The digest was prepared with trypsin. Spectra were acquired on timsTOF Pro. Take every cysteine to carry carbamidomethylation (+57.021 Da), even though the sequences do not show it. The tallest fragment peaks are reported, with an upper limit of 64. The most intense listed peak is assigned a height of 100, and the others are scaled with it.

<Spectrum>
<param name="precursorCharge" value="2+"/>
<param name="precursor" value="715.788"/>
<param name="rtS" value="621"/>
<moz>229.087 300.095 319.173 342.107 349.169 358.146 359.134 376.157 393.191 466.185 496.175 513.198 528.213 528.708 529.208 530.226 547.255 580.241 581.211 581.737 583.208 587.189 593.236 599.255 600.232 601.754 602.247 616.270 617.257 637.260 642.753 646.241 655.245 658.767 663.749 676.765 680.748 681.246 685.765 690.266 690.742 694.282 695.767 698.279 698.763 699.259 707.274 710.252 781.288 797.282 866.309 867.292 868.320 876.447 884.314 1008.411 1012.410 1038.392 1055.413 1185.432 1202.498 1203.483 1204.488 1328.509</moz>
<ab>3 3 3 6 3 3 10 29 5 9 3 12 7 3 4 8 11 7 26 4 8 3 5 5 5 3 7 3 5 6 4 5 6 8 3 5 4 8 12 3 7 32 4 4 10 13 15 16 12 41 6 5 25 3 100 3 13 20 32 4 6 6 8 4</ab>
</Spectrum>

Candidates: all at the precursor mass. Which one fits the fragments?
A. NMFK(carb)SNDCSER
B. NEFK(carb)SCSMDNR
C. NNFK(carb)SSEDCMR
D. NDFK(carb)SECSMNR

C

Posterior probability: 90%
Peak annotations: 884.314: y7 | 797.282: y6 | 1055.413: y8 | 376.157: b3 | 581.211: y4 | 1038.392: y8-NH3 | 710.252: y5 | 707.274: prec-NH3²⁺ | 547.255: b4 | 359.134: b3-NH3 | 466.185: y3 | 658.767: y10²⁺ | 530.226: b4-NH3 | 528.213: y8²⁺ | 866.309: y7-H2O | 617.257: b5-NH3 | 867.292: y7-NH3 | 593.236: y9-NH3²⁺ | 358.146: b3-H2O | 229.087: b2 | 319.173: int(FK(carb))